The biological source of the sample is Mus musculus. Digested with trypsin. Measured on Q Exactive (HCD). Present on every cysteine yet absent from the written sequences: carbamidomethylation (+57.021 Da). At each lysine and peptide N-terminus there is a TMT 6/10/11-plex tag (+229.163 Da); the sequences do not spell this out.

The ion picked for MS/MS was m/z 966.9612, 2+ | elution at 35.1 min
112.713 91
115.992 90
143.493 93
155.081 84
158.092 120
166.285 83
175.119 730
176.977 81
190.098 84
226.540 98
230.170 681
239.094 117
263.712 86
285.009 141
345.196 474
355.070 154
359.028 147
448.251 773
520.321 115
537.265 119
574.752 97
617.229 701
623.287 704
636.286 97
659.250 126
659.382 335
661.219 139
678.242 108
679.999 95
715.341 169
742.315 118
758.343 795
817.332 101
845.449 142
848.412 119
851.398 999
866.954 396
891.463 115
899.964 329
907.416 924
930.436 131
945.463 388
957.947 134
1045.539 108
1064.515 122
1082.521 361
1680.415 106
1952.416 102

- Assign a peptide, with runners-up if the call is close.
  DYDLDHPGEVDSVSR
Certainty: almost certain

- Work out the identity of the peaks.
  {"851.398": "b5", "448.251": "y4", "175.119": "y1", "623.287": "b3", "230.170": "intact tag", "345.196": "b1", "945.463": "y9", "1082.521": "y10", "957.947": "p-H2O^2", "1064.515": "y10-H2O", "158.092": "y1-NH3", "848.412": "y8", "636.286": "b9^2", "155.081": "int(PG)"}

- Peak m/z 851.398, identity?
  The m/z 851.398 peak is b5, meaning the first 5 residues (DYDLD), charge 1+.

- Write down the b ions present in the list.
  b1, b3, b5 and b9.

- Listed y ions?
  y1, y4, y8, y9 and y10.

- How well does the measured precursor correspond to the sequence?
  The calculated m/z comes out at 966.9605, for an error of +0.8 ppm.